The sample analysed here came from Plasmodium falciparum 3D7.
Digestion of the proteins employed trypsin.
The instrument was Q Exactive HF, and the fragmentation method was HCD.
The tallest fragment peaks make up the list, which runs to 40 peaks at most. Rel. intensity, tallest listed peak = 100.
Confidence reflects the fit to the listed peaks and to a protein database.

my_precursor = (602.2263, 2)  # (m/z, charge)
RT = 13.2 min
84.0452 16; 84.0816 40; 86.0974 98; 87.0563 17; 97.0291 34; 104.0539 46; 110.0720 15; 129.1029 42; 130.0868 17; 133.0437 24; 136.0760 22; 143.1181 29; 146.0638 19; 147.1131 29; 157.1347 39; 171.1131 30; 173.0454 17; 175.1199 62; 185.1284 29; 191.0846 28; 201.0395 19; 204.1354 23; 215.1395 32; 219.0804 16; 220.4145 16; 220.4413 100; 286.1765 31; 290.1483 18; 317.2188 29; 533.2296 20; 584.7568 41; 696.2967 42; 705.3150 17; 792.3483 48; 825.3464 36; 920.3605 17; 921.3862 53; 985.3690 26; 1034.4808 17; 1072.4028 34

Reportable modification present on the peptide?
Yes, list carbamidomethylation on C3.

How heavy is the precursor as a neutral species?
That works out to 1202.438 Da: (m/z − 1.00728) × 2.

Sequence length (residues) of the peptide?
9 residues in total.

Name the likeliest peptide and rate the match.
MSC[Carbamidomethyl]EYNEDR - near certain

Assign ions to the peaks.
imm E-H2O (84.0452) | imm N (87.0563) | imm M (104.0539) | imm C(cam) (133.0437) | imm Y (136.0760) | y1 (175.1199) | a2 (191.0846) | b2 (219.0804) | y2 (290.1483) | y4 (533.2296) | y5 (696.2967) | y6 (825.3464) | y7 (985.3690) | y8 (1072.4028)

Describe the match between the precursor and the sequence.
Theoretical m/z 602.2239; mass error +4.0 ppm.